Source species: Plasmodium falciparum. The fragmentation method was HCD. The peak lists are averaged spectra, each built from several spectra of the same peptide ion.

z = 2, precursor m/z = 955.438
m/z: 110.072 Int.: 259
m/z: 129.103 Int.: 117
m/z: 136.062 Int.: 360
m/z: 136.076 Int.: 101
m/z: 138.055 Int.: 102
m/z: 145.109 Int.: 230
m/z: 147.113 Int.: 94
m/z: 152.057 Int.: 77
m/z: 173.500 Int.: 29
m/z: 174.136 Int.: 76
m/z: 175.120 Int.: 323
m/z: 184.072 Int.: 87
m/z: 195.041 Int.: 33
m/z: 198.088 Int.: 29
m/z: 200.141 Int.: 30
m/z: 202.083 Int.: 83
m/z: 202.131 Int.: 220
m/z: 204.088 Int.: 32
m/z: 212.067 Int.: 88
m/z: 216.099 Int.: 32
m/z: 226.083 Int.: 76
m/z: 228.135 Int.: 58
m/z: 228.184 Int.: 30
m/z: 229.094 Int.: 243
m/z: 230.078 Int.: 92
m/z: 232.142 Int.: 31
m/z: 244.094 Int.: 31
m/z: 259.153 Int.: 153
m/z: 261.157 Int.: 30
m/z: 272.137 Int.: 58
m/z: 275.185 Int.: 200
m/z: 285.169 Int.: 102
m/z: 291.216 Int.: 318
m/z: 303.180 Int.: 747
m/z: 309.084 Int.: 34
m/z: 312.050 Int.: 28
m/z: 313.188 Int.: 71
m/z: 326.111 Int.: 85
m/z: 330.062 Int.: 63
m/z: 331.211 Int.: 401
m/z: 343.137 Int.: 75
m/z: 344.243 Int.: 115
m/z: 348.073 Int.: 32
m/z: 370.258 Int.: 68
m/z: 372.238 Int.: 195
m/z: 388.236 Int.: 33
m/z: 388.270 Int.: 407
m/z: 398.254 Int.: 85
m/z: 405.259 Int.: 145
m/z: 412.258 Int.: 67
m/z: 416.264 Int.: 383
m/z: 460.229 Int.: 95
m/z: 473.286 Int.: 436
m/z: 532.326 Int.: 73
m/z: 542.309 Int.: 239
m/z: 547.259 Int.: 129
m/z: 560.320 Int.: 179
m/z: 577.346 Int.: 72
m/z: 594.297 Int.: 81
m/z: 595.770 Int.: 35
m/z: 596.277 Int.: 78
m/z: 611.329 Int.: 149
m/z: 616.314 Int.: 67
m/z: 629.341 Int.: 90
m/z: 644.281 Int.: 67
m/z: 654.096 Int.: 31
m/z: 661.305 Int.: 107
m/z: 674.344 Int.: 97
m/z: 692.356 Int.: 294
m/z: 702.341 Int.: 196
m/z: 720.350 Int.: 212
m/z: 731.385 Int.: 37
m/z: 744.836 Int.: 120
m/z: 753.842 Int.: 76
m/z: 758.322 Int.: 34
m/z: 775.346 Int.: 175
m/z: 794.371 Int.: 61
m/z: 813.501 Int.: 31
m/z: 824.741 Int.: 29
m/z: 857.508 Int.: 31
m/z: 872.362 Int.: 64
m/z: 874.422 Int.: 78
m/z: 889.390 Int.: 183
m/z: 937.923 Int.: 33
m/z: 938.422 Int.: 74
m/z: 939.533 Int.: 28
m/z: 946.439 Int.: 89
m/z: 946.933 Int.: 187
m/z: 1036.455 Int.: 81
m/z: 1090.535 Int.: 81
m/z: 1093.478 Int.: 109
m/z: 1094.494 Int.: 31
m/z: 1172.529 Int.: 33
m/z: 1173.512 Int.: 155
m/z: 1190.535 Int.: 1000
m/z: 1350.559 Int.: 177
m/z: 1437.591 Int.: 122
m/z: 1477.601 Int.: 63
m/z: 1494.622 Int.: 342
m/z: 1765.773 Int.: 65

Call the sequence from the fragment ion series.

The precursor ion (m/z 955.438, charge 2+) has a neutral mass of 1908.861 Da.

y ions, from the C-terminus, starting at water plus a proton (19.018):
y1 175.120: +156.102 = R
y 460.229: +285.109 = an unassigned stretch
y 547.259: +87.030 = S
y 661.305: +114.046 = N
y 775.346: +114.041 = N
y 889.390: +114.044 = N
y 1036.455: +147.065 = F
y 1093.478: +57.023 = G
y 1190.535: +97.057 = P
y 1350.559: +160.024 = a gap consistent with C + G
y 1437.591: +87.032 = S
y 1494.622: +57.031 = G
What remains between the final y ion and the whole peptide (MH+)? 415.25 = a gap consistent with D + R, after taking off the terminal +144.10

b-ion series, N-terminus onward, starting at 1.007 (a proton):
b1 202.131: +201.124 = G with the terminal +144.10
b2 303.180: +101.049 = T
b3 416.264: +113.084 = L/I
b4 473.286: +57.022 = G
b5 560.320: +87.034 = S
b 720.350: +160.030 = a gap consistent with C + G
b 874.422: +154.072 = a gap consistent with G + P

Sequence with mass gaps: [+144.1021]-GTLGS{160.030}PGFNNNS{285.109}R. Leu and Ile weigh the same, so both are written L.

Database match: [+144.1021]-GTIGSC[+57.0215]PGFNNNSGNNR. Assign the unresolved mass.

The gap of 160.030 is C[+57.0215], calculated 160.031.
The gap of 285.109 is GNN, calculated 285.107.
The peptide's calculated mass is 1908.862 Da.

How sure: 99%
Marked peaks: 175.120 is y1, 460.229 is y4, 547.259 is y5, 661.305 is y6, 775.346 is y7, 889.390 is y8, 1036.455 is y9, 1093.478 is y10, 1190.535 is y11, 595.770 is y11++, 1350.559 is y12, 1437.591 is y13, 1494.622 is y14, 202.131 is b1, 303.180 is b2, 416.264 is b3, 473.286 is b4, 560.320 is b5, 720.350 is b6, 874.422 is b8, 272.137 is y2-NH3, 644.281 is y6-NH3, 758.322 is y7-NH3, 872.362 is y8-NH3, 1172.529 is y11-H2O, 1173.512 is y11-NH3, 1477.601 is y14-NH3, 285.169 is b2-H2O, 398.254 is b3-H2O, 542.309 is b5-H2O, 702.341 is b6-H2O, 174.136 is a1, 275.185 is a2, 388.270 is a3, 532.326 is a5, 692.356 is a6, 946.439 is parent-H2O++, 946.933 is parent-NH3++, 184.072 is int NS-H2O, 202.083 is int NS, 229.094 is int NN, 343.137 is int NNN, 145.109 is cleaved tag, 1094.494 is y10 13C